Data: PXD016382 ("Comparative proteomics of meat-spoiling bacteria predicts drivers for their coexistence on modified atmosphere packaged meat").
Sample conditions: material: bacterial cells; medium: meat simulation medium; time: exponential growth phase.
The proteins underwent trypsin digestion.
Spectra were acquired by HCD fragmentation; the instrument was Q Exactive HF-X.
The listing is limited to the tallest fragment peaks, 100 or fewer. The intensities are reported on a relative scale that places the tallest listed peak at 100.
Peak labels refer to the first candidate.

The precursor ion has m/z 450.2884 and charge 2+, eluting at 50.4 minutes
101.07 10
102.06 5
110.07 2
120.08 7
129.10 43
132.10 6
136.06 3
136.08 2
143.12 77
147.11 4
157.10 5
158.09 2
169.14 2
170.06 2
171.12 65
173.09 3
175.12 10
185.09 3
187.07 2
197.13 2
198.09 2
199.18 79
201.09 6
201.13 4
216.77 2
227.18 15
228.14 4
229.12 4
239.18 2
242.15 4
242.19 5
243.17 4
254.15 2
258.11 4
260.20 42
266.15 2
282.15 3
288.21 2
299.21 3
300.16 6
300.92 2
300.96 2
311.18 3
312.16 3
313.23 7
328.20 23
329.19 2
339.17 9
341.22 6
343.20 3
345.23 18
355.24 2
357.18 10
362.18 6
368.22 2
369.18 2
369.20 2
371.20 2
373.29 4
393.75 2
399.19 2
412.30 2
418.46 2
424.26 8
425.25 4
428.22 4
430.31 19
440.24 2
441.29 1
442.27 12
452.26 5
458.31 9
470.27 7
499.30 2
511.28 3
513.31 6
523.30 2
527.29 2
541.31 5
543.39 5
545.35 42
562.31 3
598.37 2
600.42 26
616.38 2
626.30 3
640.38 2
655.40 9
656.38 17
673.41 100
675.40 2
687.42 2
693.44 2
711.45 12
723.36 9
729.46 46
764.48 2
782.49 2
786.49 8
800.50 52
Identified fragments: 143.12: a2, 171.12: b2, 800.50: y8, 729.46: y7, 260.20: y2, 600.42: y6, 430.31: y4, 711.45: y7-H2O, 442.27: a5, 357.18: b4, 339.17: b4-H2O, 470.27: b5, 201.09: int AE, 300.16: b3, 132.10: y1, 341.22: int GLGI, 543.39: y5, 452.26: b5-H2O, 242.19: y2-H2O, 102.06: imm(E), 373.29: y3, 258.11: int AEG, 228.14: int GLG, 243.17: y2-NH3, 282.15: b3-H2O, 173.09: int AE-CO, 299.21: int GIK, 527.29: b6, 499.30: a6, 640.38: b7, 782.49: y8-H2O, 371.20: int AEGL, 187.07: int EG, 412.30: y4-H2O
ID: VAEGLGIKI
Chance of being right: 99%
Modifications: none | Error: +15.0 ppm | Intensity explained: 46% | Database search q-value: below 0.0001 | Neutral mass: 898.562 Da